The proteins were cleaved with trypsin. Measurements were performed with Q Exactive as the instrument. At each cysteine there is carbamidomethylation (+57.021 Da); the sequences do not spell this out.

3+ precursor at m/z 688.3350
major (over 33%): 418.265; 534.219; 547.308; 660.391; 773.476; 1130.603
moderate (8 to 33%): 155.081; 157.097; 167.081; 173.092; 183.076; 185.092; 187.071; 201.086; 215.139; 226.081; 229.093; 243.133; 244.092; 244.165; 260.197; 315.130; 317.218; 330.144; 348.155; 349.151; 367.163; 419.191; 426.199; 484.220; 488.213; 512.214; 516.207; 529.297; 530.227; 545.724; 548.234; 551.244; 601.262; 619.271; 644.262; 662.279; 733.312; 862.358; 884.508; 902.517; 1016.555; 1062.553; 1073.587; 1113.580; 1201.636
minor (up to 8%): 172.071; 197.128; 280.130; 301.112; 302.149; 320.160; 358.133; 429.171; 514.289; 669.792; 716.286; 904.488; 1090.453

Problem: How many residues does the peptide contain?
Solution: Length: 20 residues.

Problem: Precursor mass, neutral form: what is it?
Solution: 2061.983 Da [(m/z − 1.00728) × 3].

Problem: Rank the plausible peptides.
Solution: {"EAPSYADQAGGNELLETGIK": "99%"}

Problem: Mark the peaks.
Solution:
- int(PS-CO), 157.097
- int(PS-H2O), 167.081
- int(GN), 172.071
- a2, 173.092
- b2-H2O, 183.076
- int(PS), 185.092
- int(AD), 187.071
- b2, 201.086
- int(EL-CO), 215.139
- int(GGN), 229.093
- int(EL), 243.133
- int(DQ), 244.092
- y2, 260.197
- b3-H2O, 280.130
- int(GNE), 301.112
- int(ADQ), 315.130
- y3, 317.218
- int(PSY-H2O), 330.144
- int(PSY), 348.155
- int(GGNE), 358.133
- b4-H2O, 367.163
- y4, 418.265
- int(APSY), 419.191
- y5-H2O, 529.297
- b5-H2O, 530.227
- int(PSYAD), 534.219
- y5, 547.308
- b5, 548.234
- b6-H2O, 601.262
- b6, 619.271
- y6, 660.391
- int(PSYADQ), 662.279
- b7-H2O, 716.286
- y7, 773.476
- b8, 862.358
- y8-H2O, 884.508
- y8, 902.517
- y9, 1016.555
- y10, 1073.587
- y11-NH3, 1113.580
- y11, 1130.603
- y12, 1201.636